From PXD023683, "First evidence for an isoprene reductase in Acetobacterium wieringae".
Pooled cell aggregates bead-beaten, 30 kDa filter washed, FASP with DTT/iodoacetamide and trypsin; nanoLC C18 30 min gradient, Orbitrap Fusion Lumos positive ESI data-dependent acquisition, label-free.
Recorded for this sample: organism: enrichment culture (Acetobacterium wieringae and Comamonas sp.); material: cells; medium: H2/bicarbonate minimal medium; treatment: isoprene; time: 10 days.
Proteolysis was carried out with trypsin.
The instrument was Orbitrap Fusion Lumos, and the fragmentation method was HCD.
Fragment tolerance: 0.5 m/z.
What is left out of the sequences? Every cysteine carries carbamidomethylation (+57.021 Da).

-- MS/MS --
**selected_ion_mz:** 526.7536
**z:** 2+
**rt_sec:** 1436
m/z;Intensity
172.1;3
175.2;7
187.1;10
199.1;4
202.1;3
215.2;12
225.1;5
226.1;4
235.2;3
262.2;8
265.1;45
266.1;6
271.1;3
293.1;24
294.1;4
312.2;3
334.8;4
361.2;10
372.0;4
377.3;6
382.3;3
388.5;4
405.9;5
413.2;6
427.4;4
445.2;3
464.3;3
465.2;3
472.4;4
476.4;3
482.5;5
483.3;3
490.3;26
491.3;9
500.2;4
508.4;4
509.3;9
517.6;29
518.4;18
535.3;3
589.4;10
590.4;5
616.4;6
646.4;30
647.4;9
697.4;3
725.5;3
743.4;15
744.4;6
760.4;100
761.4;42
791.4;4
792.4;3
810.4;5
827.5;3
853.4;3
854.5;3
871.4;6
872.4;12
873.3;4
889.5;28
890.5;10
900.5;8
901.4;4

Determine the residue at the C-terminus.
Arginine (R)

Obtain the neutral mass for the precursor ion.
It is 1051.493 Da, since (m/z − 1.00728) × 2 gives that value.

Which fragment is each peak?
| m/z | ion |
|---|---|
| 760.4 | y7 |
| 265.1 | a2 |
| 761.4 | y7 13C |
| 646.4 | y6 |
| 517.6 | prec-H2O^2+ |
| 889.5 | y8 |
| 490.3 | y4 |
| 293.1 | b2 |
| 743.4 | y7-NH3 |
| 872.4 | y8-NH3 |
| 589.4 | y5 |
| 890.5 | y8 13C |
| 361.2 | y3 |
| 647.4 | y6 13C |
| 491.3 | y4 13C |
| 262.2 | y2 |
| 175.2 | y1 |
| 871.4 | y8-H2O |
| 744.4 | y7-NH3 13C |
| 791.4 | b7 |
| 472.4 | y4-H2O |
| 873.3 | y8-NH3 13C |
| 464.3 | b4 |
| 535.3 | a5 |
| 792.4 | b7 13C |

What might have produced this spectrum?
{"YENGVEVSR": "99%"}

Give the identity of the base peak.
Assignment for m/z 760.4: y7, i.e. the last 7 residues (NGVEVSR), charge 1+.

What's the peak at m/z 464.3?
m/z 464.3, ion b4, the first 4 residues (YENG), charge 1+.

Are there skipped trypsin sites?
There are none.

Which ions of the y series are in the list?
y1, y2, y3, y4, y5, y6, y7 and y8.